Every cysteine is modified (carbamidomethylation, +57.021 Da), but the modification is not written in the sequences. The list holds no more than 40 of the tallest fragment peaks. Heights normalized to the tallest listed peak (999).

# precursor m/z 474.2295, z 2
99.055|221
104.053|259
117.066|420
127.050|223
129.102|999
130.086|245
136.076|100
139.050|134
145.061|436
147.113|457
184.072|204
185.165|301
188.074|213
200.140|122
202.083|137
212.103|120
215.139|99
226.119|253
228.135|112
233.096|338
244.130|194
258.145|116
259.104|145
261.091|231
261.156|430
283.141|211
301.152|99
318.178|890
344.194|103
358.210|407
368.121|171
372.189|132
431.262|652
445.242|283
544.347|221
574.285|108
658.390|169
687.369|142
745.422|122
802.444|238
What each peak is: 104.053 imm(M), 129.102 y1-H2O, 130.086 y1-NH3, 147.113 y1, 233.096 a2, 244.130 y2-NH3, 261.091 b2, 261.156 y2, 358.210 y3, 445.242 y4, 574.285 y5, 687.369 y6
Ranked matches:
1. MEIESPNK (confidence 99%)
Modified residues: none | Monoisotopic mass: 946.4430 Da | Bond coverage: 6 of 7 | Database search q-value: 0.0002 | Source protein: ATP synthase epsilon chain (atpC, Q8RGE3) | Location: 50-57 | Protein's organism: Fusobacterium nucleatum | Precursor neutral mass: 946.444 Da
Looks chimeric with: GSGSNLLGNK/2 at m/z 473.75, with 145.061 b2, 202.083 b3, 318.178 y3, 431.262 y4, 544.347 y5, 658.390 y6, 745.422 y7, 802.444 y8

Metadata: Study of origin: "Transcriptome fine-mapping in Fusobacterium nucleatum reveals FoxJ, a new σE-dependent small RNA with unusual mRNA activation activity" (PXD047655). The specimen is from Fusobacterium nucleatum subsp. nucleatum ATCC 23726. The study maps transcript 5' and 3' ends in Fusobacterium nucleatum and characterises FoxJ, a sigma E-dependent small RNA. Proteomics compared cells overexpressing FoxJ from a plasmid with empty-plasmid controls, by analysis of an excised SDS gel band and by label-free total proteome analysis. The sample: strain: ATCC 23726; material: cells; genome: NZ_CP028109.1. Digestion enzyme: trypsin. MS/MS on Orbitrap Fusion, fragmentation by HCD.